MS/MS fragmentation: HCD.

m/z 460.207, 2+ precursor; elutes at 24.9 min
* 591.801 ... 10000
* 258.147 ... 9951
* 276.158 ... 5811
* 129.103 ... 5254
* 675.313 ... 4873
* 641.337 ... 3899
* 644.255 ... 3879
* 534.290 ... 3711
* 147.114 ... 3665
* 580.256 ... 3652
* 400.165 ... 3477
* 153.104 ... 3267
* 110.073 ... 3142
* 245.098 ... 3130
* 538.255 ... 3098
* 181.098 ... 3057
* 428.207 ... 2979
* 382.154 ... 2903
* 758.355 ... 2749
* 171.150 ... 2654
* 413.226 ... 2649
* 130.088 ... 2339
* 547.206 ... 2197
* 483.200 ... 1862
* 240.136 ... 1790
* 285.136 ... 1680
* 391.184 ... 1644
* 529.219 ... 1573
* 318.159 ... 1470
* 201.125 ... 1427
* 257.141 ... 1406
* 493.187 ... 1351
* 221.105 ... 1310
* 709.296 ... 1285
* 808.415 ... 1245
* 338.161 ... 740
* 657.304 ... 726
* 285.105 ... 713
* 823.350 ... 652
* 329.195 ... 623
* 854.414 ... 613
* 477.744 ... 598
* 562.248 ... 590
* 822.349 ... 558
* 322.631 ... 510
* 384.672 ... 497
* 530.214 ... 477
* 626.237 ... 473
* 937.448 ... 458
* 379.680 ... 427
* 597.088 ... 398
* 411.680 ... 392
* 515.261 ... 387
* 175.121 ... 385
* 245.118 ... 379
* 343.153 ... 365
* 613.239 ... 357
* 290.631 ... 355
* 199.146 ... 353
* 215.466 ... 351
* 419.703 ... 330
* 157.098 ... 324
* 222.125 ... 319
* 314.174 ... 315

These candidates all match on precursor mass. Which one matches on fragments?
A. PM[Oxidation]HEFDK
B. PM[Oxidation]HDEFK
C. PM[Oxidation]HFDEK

Candidate C, PM[Oxidation]HFDEK.

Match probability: 99%
Peak labels:
258.147	y2-H2O
276.158	y2
129.103	y1-H2O
675.313	y5
644.255	b5
147.114	y1
580.256	b5-CH4SO
400.165	int(HFD)
110.073	imm H
245.098	b2
538.255	y4
181.098	b2-CH4SO
428.207	precursor-CH4SO²⁺
382.154	b3
758.355	y6-CH4SO
130.088	y1-NH3
391.184	y3
529.219	b4
318.159	b3-CH4SO
709.296	b6-CH4SO
338.161	y5²⁺
657.304	y5-H2O
822.349	y6
322.631	b5²⁺
626.237	b5-H2O
379.680	y6-CH4SO²⁺
411.680	y6²⁺